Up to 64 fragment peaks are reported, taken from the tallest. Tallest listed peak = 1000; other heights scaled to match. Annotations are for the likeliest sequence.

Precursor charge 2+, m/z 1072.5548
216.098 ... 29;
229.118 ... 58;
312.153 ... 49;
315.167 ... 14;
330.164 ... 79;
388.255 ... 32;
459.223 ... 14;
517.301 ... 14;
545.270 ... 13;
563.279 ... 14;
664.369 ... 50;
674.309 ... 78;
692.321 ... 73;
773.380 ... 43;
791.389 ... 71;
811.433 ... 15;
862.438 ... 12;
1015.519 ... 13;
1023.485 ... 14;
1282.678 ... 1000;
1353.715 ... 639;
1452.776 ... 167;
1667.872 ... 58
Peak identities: 1282.678 = y12 | 1353.715 = y13 | 1452.776 = y14 | 330.164 = b3 | 674.309 = b6-18 | 692.321 = b6 | 791.389 = b7 | 1667.872 = y16 | 229.118 = b2 | 664.369 = y6 | 312.153 = b3-18 | 773.380 = b7-18 | 388.255 = y4 | 216.098 = int(SQ) | 811.433 = y7 | 517.301 = y5 | 315.167 = int(SQV) | 459.223 = b4-18 | 1015.519 = y9 | 862.438 = b8
Sequence: VETFSQVAPLGGFFFEGALK
Confidence: 99%
PTMs: none; Matched intensity: 98%; Protein's organism: Pseudomonas putida; Observed mass: 2143.095 Da; Order not shown by the fragments: V1-E2, S5-Q6, P9-G11, G12-F13, G17-K20

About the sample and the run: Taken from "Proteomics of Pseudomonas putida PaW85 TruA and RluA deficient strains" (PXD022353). Sample: Pseudomonas putida KT2440. Sample conditions: strain: PaW85 (KT2440 isogenic); material: whole cells; genotype: rluA deletion; medium: M9 glucose + casamino acids; time: mid-log phase. Digested with trypsin. Source instrument: LTQ Orbitrap XL.